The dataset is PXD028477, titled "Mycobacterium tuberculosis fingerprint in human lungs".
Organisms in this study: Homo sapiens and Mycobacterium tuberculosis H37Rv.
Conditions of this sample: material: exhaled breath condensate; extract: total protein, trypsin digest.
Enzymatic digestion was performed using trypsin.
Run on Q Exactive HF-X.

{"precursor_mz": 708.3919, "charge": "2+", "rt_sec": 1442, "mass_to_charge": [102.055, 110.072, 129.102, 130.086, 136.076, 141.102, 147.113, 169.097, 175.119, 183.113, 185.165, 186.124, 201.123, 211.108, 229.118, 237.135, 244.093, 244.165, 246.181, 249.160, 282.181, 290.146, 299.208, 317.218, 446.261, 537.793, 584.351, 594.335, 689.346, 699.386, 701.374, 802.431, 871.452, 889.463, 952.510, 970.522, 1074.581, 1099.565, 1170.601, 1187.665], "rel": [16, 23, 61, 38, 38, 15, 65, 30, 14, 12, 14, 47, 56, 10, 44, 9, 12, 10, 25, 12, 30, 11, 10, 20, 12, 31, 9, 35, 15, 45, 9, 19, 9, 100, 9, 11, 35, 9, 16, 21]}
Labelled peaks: y1 +K = 147.113; y2 +V = 246.181; y3 +A = 317.218; y4 +E = 446.261; y6 +NE = 689.346; y7 +L = 802.431; y8 +S = 889.463; y9 +K(cam) = 1074.581; y9++ = 537.793; y10 +L = 1187.665; y10++ = 594.335; b2 +EV = 229.118; b8 = 970.522; b9 +E = 1099.565; b10 +A = 1170.601; y1-H2O = 129.102; y1-NH3 = 130.086; y3-H2O = 299.208; y8-H2O = 871.452; b2-H2O = 211.108; b8-H2O = 952.510; a1 = 102.055; a2 = 201.123; p-H2O++ = 699.386; internal NE = 244.093
Call: EVLK(cam)SLNEEAVK - 90%
Modifications: carbamidomethylation on K4; Monoisotopic mass: 1414.7668 Da; Precursor error: +1.8 ppm; Share of listed intensity explained: 72%; Protein match: Alpha-2-macroglobulin (A2M, P01023); Residues: 1165-1176; Organism: Homo sapiens; Precursor neutral mass: 1414.769 Da